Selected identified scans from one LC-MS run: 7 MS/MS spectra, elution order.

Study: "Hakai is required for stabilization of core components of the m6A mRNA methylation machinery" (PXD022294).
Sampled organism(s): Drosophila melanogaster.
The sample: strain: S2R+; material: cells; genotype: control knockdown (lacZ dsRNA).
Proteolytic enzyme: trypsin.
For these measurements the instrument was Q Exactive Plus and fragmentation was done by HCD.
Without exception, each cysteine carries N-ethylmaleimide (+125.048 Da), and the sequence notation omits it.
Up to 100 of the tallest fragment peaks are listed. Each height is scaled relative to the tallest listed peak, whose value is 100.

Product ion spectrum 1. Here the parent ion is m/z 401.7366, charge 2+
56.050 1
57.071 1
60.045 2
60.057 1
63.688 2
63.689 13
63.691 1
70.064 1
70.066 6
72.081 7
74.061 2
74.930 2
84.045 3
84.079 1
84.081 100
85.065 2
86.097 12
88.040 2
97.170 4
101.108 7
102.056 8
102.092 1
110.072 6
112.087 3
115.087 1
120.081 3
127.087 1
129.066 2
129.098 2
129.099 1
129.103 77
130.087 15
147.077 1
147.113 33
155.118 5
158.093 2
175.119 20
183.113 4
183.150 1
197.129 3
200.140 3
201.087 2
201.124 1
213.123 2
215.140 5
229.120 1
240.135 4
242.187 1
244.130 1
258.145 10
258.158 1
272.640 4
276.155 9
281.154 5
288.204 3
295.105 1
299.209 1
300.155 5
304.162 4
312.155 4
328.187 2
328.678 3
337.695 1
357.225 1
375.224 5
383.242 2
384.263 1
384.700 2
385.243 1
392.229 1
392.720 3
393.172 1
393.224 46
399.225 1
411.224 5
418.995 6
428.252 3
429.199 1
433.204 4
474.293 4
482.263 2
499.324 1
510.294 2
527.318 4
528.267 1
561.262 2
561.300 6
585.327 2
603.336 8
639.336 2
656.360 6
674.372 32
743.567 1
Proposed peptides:
1. KAEVVEK - very high, 99%
Bonds covered: 6 of 6
Order taken from the database: none
Peak assignments:
mz,ion
72.081,imm(V)
84.045,imm(E-H2O)
84.081,imm(K-NH3)
101.108,a1
102.056,imm(E)
129.103,y1-H2O
130.087,y1-NH3
147.113,y1
183.113,b2-NH3
200.140,b2
258.145,y2-H2O
276.155,y2
300.155,internal-AEV
312.155,b3-NH3
328.187,internal-EVV
375.224,y3
393.224,p-NH3(2+)
399.225,internal-AEVV
411.224,b4-NH3
428.252,b4
474.293,y4
499.324,a5
510.294,b5-NH3
527.318,b5
585.327,y5-H2O
603.336,y5
639.336,b6-NH3
656.360,b6
674.372,y6

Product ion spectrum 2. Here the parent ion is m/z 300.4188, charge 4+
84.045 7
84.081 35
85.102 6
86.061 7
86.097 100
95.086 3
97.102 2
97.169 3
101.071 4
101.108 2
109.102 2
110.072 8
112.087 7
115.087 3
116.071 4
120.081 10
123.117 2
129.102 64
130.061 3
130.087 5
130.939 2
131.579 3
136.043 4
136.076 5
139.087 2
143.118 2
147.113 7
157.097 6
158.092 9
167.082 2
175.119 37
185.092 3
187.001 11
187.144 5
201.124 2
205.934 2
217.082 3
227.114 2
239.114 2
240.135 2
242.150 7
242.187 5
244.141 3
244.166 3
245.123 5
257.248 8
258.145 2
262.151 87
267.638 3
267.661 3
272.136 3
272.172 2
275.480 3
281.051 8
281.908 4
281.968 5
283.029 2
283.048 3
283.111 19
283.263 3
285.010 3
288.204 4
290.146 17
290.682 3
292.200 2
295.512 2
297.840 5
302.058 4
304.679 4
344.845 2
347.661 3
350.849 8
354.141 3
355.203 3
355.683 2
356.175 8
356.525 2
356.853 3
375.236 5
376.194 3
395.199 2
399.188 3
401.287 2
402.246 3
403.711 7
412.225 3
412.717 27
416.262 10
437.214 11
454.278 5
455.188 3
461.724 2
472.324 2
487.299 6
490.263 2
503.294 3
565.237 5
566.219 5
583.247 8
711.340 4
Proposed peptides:
1. LKQTHTDLSR - very high, 99%
Bonds covered: 6 of 9
Order taken from the database: L1-K2, Q3-H5
Peak assignments:
mz,ion
84.045,imm(Q-NH3)
84.081,imm(K-NH3)
86.097,imm(L/I)
101.071,imm(Q)
101.108,imm(K)
110.072,imm(H)
112.087,imm(R-NH3)
131.579,y2(2+)
158.092,y1-NH3
175.119,y1
201.124,internal-LS
217.082,internal-TD
239.114,internal-TH
242.187,b2
244.141,y2-H2O
245.123,y2-NH3
262.151,y2
275.480,b7(3+)
304.679,b5(2+)
354.141,internal-HTD
355.203,b6(2+)
355.683,y6-H2O(2+)
356.175,y6-NH3(2+)
375.236,y3
403.711,b7-H2O(2+)
412.717,b7(2+)
455.188,internal-THTD
490.263,y4
711.340,y6-NH3

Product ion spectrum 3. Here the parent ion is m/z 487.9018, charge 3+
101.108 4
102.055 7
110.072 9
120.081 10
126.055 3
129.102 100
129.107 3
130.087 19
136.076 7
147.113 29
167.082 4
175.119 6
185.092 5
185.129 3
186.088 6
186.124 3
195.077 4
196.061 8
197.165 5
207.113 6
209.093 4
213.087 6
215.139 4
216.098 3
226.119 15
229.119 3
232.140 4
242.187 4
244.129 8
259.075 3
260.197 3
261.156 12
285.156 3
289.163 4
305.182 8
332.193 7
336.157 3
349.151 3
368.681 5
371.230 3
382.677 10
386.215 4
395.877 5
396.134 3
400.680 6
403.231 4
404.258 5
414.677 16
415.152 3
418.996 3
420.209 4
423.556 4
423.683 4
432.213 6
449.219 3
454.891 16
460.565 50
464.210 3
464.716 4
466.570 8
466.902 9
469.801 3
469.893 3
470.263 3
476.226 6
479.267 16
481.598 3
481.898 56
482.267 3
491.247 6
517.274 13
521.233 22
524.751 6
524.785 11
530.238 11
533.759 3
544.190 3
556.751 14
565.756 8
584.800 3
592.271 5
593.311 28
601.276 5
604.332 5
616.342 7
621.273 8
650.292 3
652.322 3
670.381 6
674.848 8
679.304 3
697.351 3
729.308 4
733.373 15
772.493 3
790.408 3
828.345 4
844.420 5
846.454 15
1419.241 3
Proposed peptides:
1. EM(ox)HRFEVNAANK - very high, 99%
Bonds covered: 8 of 11
Order taken from the database: E1-M2, R4-E6
Peak assignments:
mz,ion
101.108,imm(K)
102.055,a1
110.072,imm(H)
120.081,imm(F)
129.102,y1-H2O
130.087,y1-NH3
147.113,y1
213.087,b2-CH4SO
244.129,y2-NH3
259.075,b2-H2O
261.156,y2
285.156,internal-VNA
332.193,y3
395.877,y10(3+)
396.134,b3-H2O
403.231,y4
414.677,b6-H2O(2+)
423.683,b6(2+)
464.210,b7-H2O(2+)
464.716,b7-H2O(2+) M+1
466.570,p-CH4SO(3+)
466.902,p-CH4SO(3+) M+1
481.898,p-H2O(3+)
517.274,y5
521.233,b8-H2O(2+)
524.785,y9(2+)
530.238,b8(2+)
556.751,b9-H2O(2+)
565.756,b9(2+)
584.800,y10-NH3(2+)
592.271,b10-H2O(2+)
593.311,y10(2+)
601.276,b10(2+)
616.342,y6
828.345,b6-H2O

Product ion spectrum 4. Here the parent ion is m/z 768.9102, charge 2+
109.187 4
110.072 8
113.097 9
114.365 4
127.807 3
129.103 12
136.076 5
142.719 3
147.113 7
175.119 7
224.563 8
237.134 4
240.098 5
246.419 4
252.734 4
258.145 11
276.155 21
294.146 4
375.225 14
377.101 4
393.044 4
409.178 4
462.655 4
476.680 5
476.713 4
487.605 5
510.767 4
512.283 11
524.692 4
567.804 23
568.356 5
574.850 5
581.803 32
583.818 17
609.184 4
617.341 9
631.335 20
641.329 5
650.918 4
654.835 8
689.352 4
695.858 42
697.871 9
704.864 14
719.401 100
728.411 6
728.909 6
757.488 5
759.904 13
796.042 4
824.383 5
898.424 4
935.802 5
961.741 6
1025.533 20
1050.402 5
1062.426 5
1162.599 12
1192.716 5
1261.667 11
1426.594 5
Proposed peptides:
1. AALDQLRQEHVEK - very high, 99%
Bonds covered: 7 of 12
Order taken from the database: L3-D4, Q5-Q8
Peak assignments:
mz,ion
110.072,imm(H)
129.103,y1-H2O
147.113,y1
237.134,internal-HV
258.145,y2-H2O
276.155,y2
375.225,y3
512.283,y4
581.803,b10(2+)
583.818,y9(2+)
631.335,b11(2+)
641.329,y5
695.858,b12(2+)
697.871,y11(2+)
759.904,p-H2O(2+)
1025.533,b9
1162.599,b10
1261.667,b11

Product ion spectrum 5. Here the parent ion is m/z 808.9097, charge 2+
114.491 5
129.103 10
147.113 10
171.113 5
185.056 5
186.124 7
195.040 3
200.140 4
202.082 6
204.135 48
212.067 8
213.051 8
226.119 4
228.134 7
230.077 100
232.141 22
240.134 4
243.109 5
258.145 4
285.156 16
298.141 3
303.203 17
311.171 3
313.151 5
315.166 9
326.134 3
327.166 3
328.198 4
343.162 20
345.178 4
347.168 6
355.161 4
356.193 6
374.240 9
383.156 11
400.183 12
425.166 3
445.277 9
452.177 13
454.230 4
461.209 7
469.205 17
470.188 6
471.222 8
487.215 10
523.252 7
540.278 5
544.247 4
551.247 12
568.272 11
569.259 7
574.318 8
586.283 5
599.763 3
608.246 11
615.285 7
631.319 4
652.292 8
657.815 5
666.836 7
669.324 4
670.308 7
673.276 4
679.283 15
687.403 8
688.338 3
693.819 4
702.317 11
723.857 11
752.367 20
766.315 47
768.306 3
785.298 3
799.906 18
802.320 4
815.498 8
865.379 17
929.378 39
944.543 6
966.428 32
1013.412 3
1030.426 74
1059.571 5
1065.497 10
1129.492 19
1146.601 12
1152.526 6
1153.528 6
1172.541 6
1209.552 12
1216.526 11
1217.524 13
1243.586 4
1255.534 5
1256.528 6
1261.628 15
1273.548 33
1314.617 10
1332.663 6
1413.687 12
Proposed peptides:
1. LGNADSDEKLEAAVGK - very high, 99%
Bonds covered: 15 of 15
Order taken from the database: none
Peak assignments:
mz,ion
129.103,y1-H2O
147.113,y1
171.113,b2
186.124,y2-H2O
204.135,y2
228.134,internal-AVG
243.109,internal-GNA
285.156,b3
303.203,y3
328.198,a4
356.193,b4
374.240,y4
445.277,y5
471.222,b5
574.318,y6
631.319,y12(2+)
657.815,b13(2+)
666.836,y13(2+)
673.276,b7
687.403,y7
723.857,y14(2+)
752.367,y15(2+)
785.298,b8-NH3
799.906,p-H2O(2+)
802.320,b8
815.498,y8
944.543,y9
1059.571,y10
1146.601,y11
1172.541,b11
1243.586,b12
1261.628,y12
1314.617,b13
1332.663,y13
1413.687,b14
Apparently also in the isolation window: DNLGSVTYSAM(ox)NDGR, 2+, precursor 808.35. Ions: b2 230.077, y2 232.141, b3 343.162, y3 347.168, b4 400.183, y4 461.209, b5 487.215, b6 586.283, y5 608.246, y6 679.283, y7 766.315, y8 929.378, y9 1030.426, y10 1129.492, y11 1216.526, y12 1273.548

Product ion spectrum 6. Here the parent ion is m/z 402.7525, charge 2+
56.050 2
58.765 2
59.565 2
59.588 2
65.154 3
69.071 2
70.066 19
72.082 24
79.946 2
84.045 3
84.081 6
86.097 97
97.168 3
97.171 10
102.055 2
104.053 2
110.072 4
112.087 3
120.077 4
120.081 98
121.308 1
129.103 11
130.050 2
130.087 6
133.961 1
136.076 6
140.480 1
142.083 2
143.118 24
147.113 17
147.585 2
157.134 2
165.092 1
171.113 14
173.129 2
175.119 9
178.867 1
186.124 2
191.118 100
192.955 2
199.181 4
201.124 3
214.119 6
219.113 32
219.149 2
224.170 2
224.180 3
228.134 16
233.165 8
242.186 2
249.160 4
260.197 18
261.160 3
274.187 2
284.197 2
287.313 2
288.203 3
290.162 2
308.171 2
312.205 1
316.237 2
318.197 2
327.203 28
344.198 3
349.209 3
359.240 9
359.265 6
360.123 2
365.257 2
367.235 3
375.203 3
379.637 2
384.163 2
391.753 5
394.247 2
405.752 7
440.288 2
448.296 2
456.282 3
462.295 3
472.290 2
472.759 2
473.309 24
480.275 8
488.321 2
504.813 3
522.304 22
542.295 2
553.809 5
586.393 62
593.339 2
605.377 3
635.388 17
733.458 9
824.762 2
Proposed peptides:
1. AFINVLK - very high, 99%
Bonds covered: 6 of 6
Order taken from the database: none
Peak assignments:
mz,ion
72.082,imm(V)
84.081,imm(K-NH3)
86.097,imm(L/I)
120.081,imm(F)
129.103,y1-H2O
130.087,y1-NH3
147.113,y1
186.124,internal-NV-CO
191.118,a2
214.119,internal-NV
219.113,b2
228.134,internal-IN
233.165,internal-FI-CO
242.186,y2-H2O
260.197,y2
261.160,internal-FI
327.203,internal-INV
359.265,y3
367.235,y6(2+)
375.203,internal-FIN
440.288,internal-INVL
456.282,y4-NH3
473.309,y4
586.393,y5
733.458,y6

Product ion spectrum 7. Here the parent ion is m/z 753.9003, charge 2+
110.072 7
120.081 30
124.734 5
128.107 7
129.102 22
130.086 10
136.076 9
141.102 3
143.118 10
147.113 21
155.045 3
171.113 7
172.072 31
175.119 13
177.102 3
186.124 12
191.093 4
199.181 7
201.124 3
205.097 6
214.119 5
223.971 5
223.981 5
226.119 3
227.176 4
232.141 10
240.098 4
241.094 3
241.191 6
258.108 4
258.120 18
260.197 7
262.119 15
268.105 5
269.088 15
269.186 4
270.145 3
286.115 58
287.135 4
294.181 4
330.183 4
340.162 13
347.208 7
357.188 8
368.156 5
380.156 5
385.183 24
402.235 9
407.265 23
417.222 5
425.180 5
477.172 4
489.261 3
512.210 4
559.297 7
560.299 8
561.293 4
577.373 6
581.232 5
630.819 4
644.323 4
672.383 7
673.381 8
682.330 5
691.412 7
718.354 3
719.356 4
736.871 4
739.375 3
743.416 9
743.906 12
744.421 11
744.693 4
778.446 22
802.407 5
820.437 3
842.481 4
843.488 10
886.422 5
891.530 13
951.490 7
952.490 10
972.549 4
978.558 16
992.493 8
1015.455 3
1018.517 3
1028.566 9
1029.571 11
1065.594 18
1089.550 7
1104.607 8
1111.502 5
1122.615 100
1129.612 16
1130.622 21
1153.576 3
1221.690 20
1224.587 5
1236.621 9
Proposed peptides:
1. NGNVGSSLSNGIFLK - very high, 99%
Bonds covered: 12 of 14
Order taken from the database: N1-G2, G11-I12
Peak assignments:
mz,ion
120.081,imm(F)
129.102,y1-H2O
130.086,y1-NH3
143.118,internal-GI-CO
147.113,y1
155.045,b2-NH3
171.113,internal-GI
172.072,b2
186.124,internal-NV-CO
201.124,internal-SL
214.119,internal-NV
258.120,a3
260.197,y2
268.105,b3-H2O
269.088,b3-NH3
286.115,b3
357.188,a4
368.156,b4-NH3
385.183,b4
407.265,y3
425.180,b5-NH3
512.210,b6-NH3
577.373,y5
691.412,y6
778.446,y7
891.530,y8
978.558,y9
1065.594,y10
1104.607,y11-H2O
1122.615,y11
1221.690,y12